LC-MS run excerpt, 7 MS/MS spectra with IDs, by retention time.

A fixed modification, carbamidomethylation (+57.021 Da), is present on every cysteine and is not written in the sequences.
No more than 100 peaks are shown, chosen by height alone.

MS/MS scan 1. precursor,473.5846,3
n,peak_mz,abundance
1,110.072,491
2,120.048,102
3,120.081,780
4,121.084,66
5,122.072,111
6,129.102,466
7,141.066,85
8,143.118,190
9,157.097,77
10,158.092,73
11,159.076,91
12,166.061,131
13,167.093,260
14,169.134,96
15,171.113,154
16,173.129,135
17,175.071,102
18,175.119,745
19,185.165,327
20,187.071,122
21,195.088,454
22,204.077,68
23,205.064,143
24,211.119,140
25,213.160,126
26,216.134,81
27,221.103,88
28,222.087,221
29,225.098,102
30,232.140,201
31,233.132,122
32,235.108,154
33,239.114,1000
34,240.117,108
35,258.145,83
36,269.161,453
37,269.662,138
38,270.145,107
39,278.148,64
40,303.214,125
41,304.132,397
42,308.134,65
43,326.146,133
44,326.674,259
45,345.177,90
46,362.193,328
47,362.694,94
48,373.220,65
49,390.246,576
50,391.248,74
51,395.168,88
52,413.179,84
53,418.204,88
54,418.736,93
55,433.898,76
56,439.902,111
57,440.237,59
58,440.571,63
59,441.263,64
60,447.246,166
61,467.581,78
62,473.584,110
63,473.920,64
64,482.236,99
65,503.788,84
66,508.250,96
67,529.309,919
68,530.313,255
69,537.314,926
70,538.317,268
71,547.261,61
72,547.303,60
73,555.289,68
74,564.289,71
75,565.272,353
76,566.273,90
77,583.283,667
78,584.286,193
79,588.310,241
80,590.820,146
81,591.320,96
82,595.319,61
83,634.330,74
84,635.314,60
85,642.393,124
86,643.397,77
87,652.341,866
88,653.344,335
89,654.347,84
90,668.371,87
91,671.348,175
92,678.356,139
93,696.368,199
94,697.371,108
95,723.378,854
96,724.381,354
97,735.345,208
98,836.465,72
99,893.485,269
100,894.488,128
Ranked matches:
#1 THSSLGLADFSKR: 99%
Bonds covered: 12 of 12
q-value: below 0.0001
Neutral mass: 1417.732 Da
Fragment annotation: imm(H) = 110.072, imm(F) = 120.081, imm(F) iso1 = 121.084, int. LG-CO = 143.118, y1-NH3 = 158.092, int. AD-CO = 159.076, int. LG = 171.113, int. SS = 175.071, y1 = 175.119, int. AD = 187.071, a2 = 211.119, int. SK = 216.134, b2-H2O = 221.103, int. HS = 225.098, int. FS = 235.108, b2 = 239.114, b2 iso1 = 240.117, int. SLG = 258.145, y4²⁺ = 269.161, y4²⁺ iso1 = 269.662, y2 = 303.214, b3-H2O = 308.134, b3 = 326.146, y5²⁺ = 326.674, int. SSLG = 345.177, y6²⁺ = 362.193, y6²⁺ iso1 = 362.694, y3-NH3 = 373.220, y3 = 390.246, y3 iso1 = 391.248, b4-H2O = 395.168, b4 = 413.179, y7²⁺ = 418.736, y12³⁺ = 439.902, y12³⁺ iso1 = 440.237, y12³⁺ iso2 = 440.571, y8²⁺ = 447.246, prec-H2O³⁺ = 467.581, prec³⁺ = 473.584, prec³⁺ iso1 = 473.920, y9²⁺ = 503.788, b5-H2O = 508.250, y4 = 537.314, y4 iso1 = 538.317, y10²⁺ = 547.303, a6 = 555.289, b6-H2O = 565.272, b6-H2O iso1 = 566.273, b6 = 583.283, b6 iso1 = 584.286, y11²⁺ = 590.820, y11²⁺ iso1 = 591.320, y5-H2O = 634.330, y5-NH3 = 635.314, y5 = 652.341, y5 iso1 = 653.344, y5 iso2 = 654.347, a7 = 668.371, b7-H2O = 678.356, b7 = 696.368, b7 iso1 = 697.371, y6 = 723.378, y6 iso1 = 724.381, y7 = 836.465, y8 = 893.485, y8 iso1 = 894.488

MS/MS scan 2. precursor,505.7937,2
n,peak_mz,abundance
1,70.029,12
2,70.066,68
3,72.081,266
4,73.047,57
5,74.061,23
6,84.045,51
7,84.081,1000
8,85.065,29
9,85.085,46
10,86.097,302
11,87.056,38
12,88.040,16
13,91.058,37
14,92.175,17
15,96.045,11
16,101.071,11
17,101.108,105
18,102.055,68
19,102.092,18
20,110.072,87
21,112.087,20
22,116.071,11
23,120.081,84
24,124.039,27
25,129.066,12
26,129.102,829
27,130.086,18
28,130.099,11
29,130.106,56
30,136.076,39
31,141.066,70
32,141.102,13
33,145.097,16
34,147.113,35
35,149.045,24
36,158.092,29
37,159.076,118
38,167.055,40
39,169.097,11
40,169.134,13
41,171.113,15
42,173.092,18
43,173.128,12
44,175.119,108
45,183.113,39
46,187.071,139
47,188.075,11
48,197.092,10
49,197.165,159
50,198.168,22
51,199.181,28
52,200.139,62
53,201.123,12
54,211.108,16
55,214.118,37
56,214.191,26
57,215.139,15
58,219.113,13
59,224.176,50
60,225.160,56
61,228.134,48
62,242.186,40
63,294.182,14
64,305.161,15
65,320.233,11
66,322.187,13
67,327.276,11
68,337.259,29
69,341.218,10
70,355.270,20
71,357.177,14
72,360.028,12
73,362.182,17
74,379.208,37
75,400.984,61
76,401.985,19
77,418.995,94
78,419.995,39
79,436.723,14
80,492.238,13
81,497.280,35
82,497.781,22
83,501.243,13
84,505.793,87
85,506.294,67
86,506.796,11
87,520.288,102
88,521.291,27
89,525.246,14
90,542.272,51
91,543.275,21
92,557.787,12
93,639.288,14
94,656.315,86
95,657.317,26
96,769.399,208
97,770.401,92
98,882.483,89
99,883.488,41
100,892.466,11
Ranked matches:
#1 KLLNYGFR: 99%
Bonds covered: 7 of 7
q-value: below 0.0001
Neutral mass: 1009.573 Da
Fragment annotation: imm(K-NH3) = 84.081, imm(K-NH3) iso1 = 85.085, imm(L/I) = 86.097, imm(N) = 87.056, a1 = 101.108, imm(R-NH3) = 112.087, imm(F) = 120.081, imm(Y) = 136.076, y1-NH3 = 158.092, y1 = 175.119, a2 = 214.191, b2-H2O = 224.176, b2-NH3 = 225.160, b2 = 242.186, y2-NH3 = 305.161, y2 = 322.187, a3 = 327.276, b3-H2O = 337.259, int. LLN = 341.218, b3 = 355.270, y3-NH3 = 362.182, y3 = 379.208, prec-NH3²⁺ = 497.280, prec-NH3²⁺ iso1 = 497.781, prec²⁺ = 505.793, prec²⁺ iso1 = 506.294, prec²⁺ iso2 = 506.796, y4-NH3 = 525.246, y4 = 542.272, y4 iso1 = 543.275, y5-NH3 = 639.288, y5 = 656.315, y5 iso1 = 657.317, y6 = 769.399, y6 iso1 = 770.401, y7 = 882.483, y7 iso1 = 883.488

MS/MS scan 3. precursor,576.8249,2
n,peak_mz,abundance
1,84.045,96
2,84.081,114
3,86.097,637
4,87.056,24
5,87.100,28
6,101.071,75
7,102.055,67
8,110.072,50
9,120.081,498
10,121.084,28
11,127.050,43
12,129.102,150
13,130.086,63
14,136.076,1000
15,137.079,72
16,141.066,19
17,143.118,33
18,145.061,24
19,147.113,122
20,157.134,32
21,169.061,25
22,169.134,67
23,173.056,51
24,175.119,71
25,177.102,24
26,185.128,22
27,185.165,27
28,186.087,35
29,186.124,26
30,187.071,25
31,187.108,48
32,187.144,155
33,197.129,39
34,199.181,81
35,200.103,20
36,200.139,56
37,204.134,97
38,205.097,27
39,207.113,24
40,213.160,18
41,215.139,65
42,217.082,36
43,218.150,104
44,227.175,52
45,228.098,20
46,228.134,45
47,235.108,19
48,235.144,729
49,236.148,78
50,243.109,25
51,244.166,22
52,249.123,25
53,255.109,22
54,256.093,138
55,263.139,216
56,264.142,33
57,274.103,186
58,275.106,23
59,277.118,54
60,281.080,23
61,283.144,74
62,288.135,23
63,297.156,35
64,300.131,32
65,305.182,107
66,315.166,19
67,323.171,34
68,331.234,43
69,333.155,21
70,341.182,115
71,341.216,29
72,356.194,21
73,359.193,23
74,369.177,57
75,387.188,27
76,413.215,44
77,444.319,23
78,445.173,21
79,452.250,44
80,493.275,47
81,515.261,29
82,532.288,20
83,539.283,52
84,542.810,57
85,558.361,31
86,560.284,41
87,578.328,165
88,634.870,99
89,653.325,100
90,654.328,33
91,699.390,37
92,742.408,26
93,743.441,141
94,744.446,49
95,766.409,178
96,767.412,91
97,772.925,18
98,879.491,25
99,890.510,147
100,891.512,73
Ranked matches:
#1 VYFGQNLIAK: 99%
Bonds covered: 7 of 9
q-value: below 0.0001
Neutral mass: 1151.635 Da
Fragment annotation: imm(Q-NH3) = 84.045, imm(K-NH3) = 84.081, imm(L/I) = 86.097, imm(N) = 87.056, imm(L/I) iso1 = 87.100, imm(Q) = 101.071, imm(F) = 120.081, imm(F) iso1 = 121.084, y1-H2O = 129.102, y1-NH3 = 130.086, imm(Y) = 136.076, imm(Y) iso1 = 137.079, y1 = 147.113, int. IA-CO = 157.134, int. FG-CO = 177.102, int. IA = 185.128, int. GQ = 186.087, int. LI-CO = 199.181, y2-H2O = 200.139, int. FG = 205.097, y2 = 218.150, int. LI = 227.175, int. NL = 228.134, a2 = 235.144, a2 iso1 = 236.148, int. QN = 243.109, b2 = 263.139, b2 iso1 = 264.142, int. GQN = 300.131, y3 = 331.234, int. FGQ = 333.155, int. NLI = 341.216, int. QNL = 356.194, int. GQNL = 413.215, y4 = 444.319, y5 = 558.361, y7 = 743.441, y7 iso1 = 744.446, y8 = 890.510, y8 iso1 = 891.512
Probable co-eluting peptide: GDTILNSFTGK (2+, m/z 576.80): b2 = 173.056, y2 = 204.134, b3 = 274.103, y3 = 305.182, b4 = 387.188, y4 = 452.250, y5 = 539.283, y6 = 653.325, y7 = 766.409, y8 = 879.491

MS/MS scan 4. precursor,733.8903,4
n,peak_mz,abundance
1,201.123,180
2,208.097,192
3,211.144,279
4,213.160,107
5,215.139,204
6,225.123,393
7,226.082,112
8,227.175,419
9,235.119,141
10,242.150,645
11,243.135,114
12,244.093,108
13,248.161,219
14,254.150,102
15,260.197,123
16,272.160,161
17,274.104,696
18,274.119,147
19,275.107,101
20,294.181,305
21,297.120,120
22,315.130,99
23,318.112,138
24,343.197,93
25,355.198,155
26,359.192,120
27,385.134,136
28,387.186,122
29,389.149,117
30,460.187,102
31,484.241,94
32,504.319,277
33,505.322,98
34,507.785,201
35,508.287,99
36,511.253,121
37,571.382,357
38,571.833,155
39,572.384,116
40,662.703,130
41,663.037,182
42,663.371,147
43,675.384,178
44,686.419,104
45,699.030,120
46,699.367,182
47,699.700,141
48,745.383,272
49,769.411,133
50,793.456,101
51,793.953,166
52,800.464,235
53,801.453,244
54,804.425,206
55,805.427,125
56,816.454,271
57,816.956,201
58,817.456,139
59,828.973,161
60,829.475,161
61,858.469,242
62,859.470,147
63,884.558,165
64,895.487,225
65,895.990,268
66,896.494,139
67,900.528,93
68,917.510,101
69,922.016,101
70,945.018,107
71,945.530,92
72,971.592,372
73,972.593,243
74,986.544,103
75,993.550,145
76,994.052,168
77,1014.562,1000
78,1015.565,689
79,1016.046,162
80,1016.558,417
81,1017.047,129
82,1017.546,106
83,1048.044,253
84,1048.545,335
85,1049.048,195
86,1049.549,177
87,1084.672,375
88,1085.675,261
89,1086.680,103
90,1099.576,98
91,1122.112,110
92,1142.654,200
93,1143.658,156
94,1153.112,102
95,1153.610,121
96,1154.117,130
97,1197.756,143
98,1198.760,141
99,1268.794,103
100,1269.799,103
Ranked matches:
#1 LQTGDLPLPHM[+15.9949]GWNTIKPIEGNPLFK: 99%
Bonds covered: 11 of 25
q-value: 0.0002
Neutral mass: 2931.532 Da
Fragment annotation: b2-NH3 = 225.123, b2 = 242.150, int. TGD = 274.104, int. TGD iso1 = 275.107, y2 = 294.181, b3 = 343.197, int. TGDL = 387.186, y4 = 504.319, y4 iso1 = 505.322, y9²⁺ = 507.785, y9²⁺ iso1 = 508.287, int. PIEGN = 511.253, y10²⁺ = 571.833, y6 = 675.384, y18³⁺ = 699.030, y18³⁺ iso1 = 699.367, y18³⁺ iso2 = 699.700, y7 = 804.425, y7 iso1 = 805.427, y8 = 917.510, y9 = 1014.562, y9 iso1 = 1015.565, y18-CH4SO²⁺ = 1016.046, y18²⁺ = 1048.044, y18²⁺ iso1 = 1048.545, y18²⁺ iso2 = 1049.048, y18²⁺ iso3 = 1049.549, y10 = 1142.654, y10 iso1 = 1143.658, y20²⁺ = 1153.112, y20²⁺ iso1 = 1153.610, y20²⁺ iso2 = 1154.117
Probable co-eluting peptide: LLENAAADMAIISGQKPLITK (3+, m/z 733.08): b2 = 227.175, y2 = 248.161, y5 = 571.382, y8 = 884.558, y9 = 971.592, y10 = 1084.672, y11 = 1197.756, y12 = 1268.794

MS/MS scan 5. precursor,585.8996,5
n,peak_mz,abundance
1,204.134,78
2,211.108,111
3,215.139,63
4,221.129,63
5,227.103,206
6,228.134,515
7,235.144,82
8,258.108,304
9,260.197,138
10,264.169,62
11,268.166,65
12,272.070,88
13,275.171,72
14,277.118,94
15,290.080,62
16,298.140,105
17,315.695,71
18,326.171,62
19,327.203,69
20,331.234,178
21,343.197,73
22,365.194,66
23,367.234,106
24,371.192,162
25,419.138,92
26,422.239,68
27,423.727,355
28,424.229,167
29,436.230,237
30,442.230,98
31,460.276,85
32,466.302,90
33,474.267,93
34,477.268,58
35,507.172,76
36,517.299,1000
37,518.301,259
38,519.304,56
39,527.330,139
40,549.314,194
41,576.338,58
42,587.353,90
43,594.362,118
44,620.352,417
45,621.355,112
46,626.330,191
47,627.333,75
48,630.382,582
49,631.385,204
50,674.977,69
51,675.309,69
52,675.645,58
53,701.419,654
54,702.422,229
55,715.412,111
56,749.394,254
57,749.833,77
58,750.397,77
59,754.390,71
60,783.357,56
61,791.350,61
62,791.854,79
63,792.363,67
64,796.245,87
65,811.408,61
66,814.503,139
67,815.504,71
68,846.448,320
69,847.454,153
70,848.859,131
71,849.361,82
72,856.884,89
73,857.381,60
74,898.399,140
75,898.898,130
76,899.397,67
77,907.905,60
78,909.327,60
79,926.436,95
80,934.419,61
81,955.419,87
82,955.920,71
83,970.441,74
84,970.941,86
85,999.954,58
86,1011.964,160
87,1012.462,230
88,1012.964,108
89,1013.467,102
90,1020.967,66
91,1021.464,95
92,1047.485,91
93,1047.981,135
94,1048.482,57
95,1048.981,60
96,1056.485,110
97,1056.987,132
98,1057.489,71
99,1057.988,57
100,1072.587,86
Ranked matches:
#1 INVDGDLHIDDHHTIEDTALALGEALK: 99%
Bonds covered: 12 of 26
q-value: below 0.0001
Neutral mass: 2924.462 Da
Fragment annotation: b2-NH3 = 211.108, b2 = 228.134, int. GEA = 258.108, y2 = 260.197, y6²⁺ = 315.695, b3 = 327.203, y3 = 331.234, int. ALGE = 371.192, b4 = 442.230, y4 = 460.276, y5 = 517.299, y5 iso1 = 518.301, y5 iso2 = 519.304, y6 = 630.382, y6 iso1 = 631.385, y7 = 701.419, y7 iso1 = 702.422, b14-NH3²⁺ = 783.357, y8 = 814.503, y8 iso1 = 815.504, b17²⁺ = 970.441, b17²⁺ iso1 = 970.941, b18-H2O²⁺ = 1011.964, b18-NH3²⁺ = 1012.462, b18-NH3²⁺ iso1 = 1012.964, b18-NH3²⁺ iso2 = 1013.467, b18²⁺ = 1020.967, b18²⁺ iso1 = 1021.464, b19-H2O²⁺ = 1047.485, b19-NH3²⁺ = 1047.981, b19-NH3²⁺ iso1 = 1048.482, b19-NH3²⁺ iso2 = 1048.981, b19²⁺ = 1056.485, b19²⁺ iso1 = 1056.987, b19²⁺ iso2 = 1057.489, b19²⁺ iso3 = 1057.988

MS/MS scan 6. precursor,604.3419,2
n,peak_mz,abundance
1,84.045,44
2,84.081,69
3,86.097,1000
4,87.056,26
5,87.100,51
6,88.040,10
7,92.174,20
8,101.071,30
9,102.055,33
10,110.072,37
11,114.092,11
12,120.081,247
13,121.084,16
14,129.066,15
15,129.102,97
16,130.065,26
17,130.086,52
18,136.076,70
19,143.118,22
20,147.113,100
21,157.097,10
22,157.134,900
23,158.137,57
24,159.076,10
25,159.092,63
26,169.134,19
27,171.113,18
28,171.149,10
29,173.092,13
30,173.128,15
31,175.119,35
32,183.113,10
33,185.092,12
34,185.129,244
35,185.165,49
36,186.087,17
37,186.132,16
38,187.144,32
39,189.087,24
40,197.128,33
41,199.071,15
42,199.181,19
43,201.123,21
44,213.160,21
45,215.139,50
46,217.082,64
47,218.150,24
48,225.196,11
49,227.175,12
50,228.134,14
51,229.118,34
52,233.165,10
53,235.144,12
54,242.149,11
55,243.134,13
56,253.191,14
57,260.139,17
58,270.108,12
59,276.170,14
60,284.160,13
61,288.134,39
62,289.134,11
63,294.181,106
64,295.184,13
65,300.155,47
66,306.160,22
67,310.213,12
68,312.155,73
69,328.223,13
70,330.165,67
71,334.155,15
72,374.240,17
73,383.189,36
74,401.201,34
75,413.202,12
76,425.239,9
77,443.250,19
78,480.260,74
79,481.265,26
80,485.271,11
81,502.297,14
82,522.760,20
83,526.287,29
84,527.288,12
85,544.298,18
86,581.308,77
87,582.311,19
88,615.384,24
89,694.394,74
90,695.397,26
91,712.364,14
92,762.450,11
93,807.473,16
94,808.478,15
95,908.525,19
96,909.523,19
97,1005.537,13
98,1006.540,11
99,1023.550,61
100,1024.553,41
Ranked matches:
#1 AIDTLLTWFK: 99%
Bonds covered: 8 of 9
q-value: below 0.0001
Neutral mass: 1206.669 Da
Fragment annotation: imm(K-NH3) = 84.081, imm(L/I) = 86.097, imm(L/I) iso1 = 87.100, imm(D) = 88.040, imm(F) = 120.081, imm(F) iso1 = 121.084, y1-H2O = 129.102, y1-NH3 = 130.086, y1 = 147.113, a2 = 157.134, a2 iso1 = 158.137, imm(W) = 159.092, b2 = 185.129, b2 iso1 = 186.132, int. TL-CO = 187.144, int. DT-CO = 189.087, int. TL-H2O = 197.128, int. DT-H2O = 199.071, int. LL-CO = 199.181, int. ID-CO = 201.123, int. TL = 215.139, int. DT = 217.082, int. LL = 227.175, int. ID = 229.118, int. TW-CO = 260.139, y2-H2O = 276.170, int. TW = 288.134, int. TW iso1 = 289.134, y2 = 294.181, y2 iso1 = 295.184, b3 = 300.155, int. WF-CO = 306.160, int. TLL-H2O = 310.213, int. IDT-H2O = 312.155, int. TLL = 328.223, int. IDT = 330.165, int. WF = 334.155, b4-H2O = 383.189, b4 = 401.201, int. IDTL = 443.250, y3 = 480.260, y3 iso1 = 481.265, y4 = 581.308, y4 iso1 = 582.311, y5 = 694.394, y5 iso1 = 695.397, y6 = 807.473, y6 iso1 = 808.478, y7 = 908.525, y7 iso1 = 909.523, y8-H2O = 1005.537, y8-H2O iso1 = 1006.540, y8 = 1023.550, y8 iso1 = 1024.553

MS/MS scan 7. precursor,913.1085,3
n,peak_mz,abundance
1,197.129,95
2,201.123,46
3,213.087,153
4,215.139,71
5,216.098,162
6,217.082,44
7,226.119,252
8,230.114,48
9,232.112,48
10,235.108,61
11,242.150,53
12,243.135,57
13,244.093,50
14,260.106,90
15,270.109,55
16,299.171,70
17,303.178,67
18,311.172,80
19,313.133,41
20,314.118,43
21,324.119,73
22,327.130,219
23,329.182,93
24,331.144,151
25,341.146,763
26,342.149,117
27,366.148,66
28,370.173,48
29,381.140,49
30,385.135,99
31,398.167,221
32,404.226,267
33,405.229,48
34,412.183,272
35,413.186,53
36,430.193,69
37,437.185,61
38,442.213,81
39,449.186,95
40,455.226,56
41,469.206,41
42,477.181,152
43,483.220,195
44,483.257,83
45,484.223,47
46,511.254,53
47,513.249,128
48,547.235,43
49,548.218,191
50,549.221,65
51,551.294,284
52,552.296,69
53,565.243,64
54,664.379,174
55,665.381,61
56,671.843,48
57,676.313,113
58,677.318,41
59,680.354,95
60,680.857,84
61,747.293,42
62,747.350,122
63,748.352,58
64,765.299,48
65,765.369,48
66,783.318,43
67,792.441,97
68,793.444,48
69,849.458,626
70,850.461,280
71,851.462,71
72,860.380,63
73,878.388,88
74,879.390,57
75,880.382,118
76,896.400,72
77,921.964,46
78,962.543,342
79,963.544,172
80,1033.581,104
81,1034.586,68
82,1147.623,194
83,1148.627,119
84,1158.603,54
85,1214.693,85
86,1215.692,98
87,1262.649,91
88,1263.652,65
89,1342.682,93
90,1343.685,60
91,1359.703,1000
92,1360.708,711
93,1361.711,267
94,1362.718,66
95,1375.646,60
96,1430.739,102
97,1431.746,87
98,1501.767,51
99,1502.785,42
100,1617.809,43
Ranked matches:
#1 QMAYAMSLPQDAAPDNALGQLFTQR: 99%
Bonds covered: 18 of 24
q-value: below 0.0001
Neutral mass: 2736.304 Da
Fragment annotation: int. SL = 201.123, int. PD = 213.087, int. QD-CO = 216.098, int. PQ = 226.119, int. TQ = 230.114, a2 = 232.112, int. AY = 235.108, int. QL = 242.150, int. QD = 244.093, b2 = 260.106, int. NAL = 299.171, y2 = 303.178, b3-H2O = 313.133, b3-NH3 = 314.118, int. PDN = 327.130, b3 = 331.144, int. PQD = 341.146, int. PQD iso1 = 342.149, int. MAY = 366.148, int. APDN = 398.167, y3 = 404.226, y3 iso1 = 405.229, int. PQDA = 412.183, int. PQDA iso1 = 413.186, int. MAYA = 437.185, b4-NH3 = 477.181, int. PQDAA = 483.220, int. PQDAA iso1 = 484.223, int. PDNAL = 511.254, b5-H2O = 547.235, b5-NH3 = 548.218, b5-NH3 iso1 = 549.221, y4 = 551.294, y4 iso1 = 552.296, b5 = 565.243, y5 = 664.379, y5 iso1 = 665.381, y12-NH3²⁺ = 671.843, y12²⁺ = 680.354, y12²⁺ iso1 = 680.857, b7-H2O = 765.299, b7 = 783.318, y6 = 792.441, y6 iso1 = 793.444, y7 = 849.458, y7 iso1 = 850.461, y7 iso2 = 851.462, b8-H2O = 878.388, b8-H2O iso1 = 879.390, b8 = 896.400, y8 = 962.543, y8 iso1 = 963.544, y9 = 1033.581, y9 iso1 = 1034.586, y10 = 1147.623, y10 iso1 = 1148.627, y11 = 1262.649, y11 iso1 = 1263.652, y12-NH3 = 1342.682, y12-NH3 iso1 = 1343.685, y12 = 1359.703, y12 iso1 = 1360.708, y12 iso2 = 1361.711, y12 iso3 = 1362.718, y13 = 1430.739, y13 iso1 = 1431.746, y14 = 1501.767

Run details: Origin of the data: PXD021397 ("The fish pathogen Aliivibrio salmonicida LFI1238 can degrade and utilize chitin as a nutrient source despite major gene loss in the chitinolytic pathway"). The sample is from Aliivibrio salmonicida LFI1238. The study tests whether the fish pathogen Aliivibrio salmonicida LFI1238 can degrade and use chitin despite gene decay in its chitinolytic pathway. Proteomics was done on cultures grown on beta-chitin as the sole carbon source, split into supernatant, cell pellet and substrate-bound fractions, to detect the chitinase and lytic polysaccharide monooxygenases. Sample details: strain: LFI1238; medium: minimal medium with 1% beta-chitin as sole carbon source; time: mid-exponential phase. The digesting enzyme was trypsin. Fragment spectra were generated by HCD and measured on Q Exactive.